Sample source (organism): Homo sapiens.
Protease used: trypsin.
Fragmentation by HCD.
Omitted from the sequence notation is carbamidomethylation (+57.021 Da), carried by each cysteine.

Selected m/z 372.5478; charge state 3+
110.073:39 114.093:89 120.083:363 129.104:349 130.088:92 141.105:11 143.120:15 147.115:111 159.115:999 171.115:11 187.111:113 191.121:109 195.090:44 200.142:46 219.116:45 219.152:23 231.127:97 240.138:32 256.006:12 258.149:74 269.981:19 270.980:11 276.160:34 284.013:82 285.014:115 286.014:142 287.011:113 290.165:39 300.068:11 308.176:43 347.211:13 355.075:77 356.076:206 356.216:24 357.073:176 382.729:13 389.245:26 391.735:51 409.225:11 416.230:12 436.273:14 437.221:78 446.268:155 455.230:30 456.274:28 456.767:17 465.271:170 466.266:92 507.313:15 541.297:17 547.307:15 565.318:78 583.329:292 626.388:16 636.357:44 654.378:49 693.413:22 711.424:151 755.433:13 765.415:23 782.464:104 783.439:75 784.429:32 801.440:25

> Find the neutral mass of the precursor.
In daltons, 1114.622, from (m/z − 1.00728) × 3.

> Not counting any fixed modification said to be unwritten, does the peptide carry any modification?
No.

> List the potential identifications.
SVFAKHGLEK
Assignment confidence: 0.99

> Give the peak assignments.
immonium H 110.073, immonium F 120.083, y1-H2O 129.104, y1-NH3 130.088, internal-GL-CO 143.120, y1 147.115, a2 159.115, internal-GL 171.115, b2 187.111, internal-FA-CO 191.121, internal-HG 195.090, internal-AK 200.142, internal-FA 219.116, y2-H2O 258.149, y2 276.160, internal-HGL 308.176, y6-H2O++ 347.211, y6++ 356.216, y7-H2O++ 382.729, y3 389.245, y7++ 391.735, internal-KHGL 436.273, internal-HGLE 437.221, y4 446.268, y8++ 465.271, y5-H2O 565.318, y5 583.329, y6-H2O 693.413, y6 711.424, y7 782.464

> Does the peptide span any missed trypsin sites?
1, namely after K5.

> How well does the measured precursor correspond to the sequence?
Expected m/z 372.5451; deviation +7.2 ppm.

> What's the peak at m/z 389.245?
At m/z 389.245: y3, corresponding to the last 3 residues (LEK), charge 1+.